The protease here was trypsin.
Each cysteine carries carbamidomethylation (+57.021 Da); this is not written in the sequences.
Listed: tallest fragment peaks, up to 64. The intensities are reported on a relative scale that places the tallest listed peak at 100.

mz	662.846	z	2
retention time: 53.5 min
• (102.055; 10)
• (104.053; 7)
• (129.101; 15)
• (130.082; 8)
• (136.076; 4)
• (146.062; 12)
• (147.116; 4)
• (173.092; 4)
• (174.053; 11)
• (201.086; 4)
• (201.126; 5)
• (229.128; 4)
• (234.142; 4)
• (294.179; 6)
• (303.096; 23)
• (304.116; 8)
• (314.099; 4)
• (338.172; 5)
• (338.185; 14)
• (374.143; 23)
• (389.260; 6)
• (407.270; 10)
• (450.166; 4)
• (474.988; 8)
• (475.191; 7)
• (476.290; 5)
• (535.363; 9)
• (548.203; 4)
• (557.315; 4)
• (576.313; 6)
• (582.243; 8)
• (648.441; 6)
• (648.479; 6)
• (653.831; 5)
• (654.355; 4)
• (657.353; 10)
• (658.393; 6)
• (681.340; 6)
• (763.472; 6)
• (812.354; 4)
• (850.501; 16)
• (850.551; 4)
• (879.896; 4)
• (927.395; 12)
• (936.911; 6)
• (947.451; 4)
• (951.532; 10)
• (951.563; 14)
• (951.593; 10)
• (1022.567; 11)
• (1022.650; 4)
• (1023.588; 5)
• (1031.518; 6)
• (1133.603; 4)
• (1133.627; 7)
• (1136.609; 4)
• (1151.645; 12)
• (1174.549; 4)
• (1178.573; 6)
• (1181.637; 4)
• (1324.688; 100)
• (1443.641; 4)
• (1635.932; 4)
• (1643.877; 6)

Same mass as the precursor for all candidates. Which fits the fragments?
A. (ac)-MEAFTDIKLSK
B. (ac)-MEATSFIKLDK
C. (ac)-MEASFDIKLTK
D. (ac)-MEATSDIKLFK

Answer: D
Ion types: b and y; matched: 8 for A, 10 for B, 7 for C and 15 for D.

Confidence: 99%
Peak annotations: y1 at 147.116, y2 at 294.179, y3 at 407.270, y4 at 535.363, y5 at 648.441, y6 at 763.472, y7 at 850.501, y8 at 951.563, y10 at 1151.645, y10^2 at 576.313, b2 at 303.096, b3 at 374.143, b4 at 475.191, b9 at 1031.518, b10 at 1178.573, y10-18 at 1133.627, a1 at 146.062, p-18^2 at 653.831, p at 1324.688, int(TSD) at 304.116, Imm-E at 102.055, Imm-M at 104.053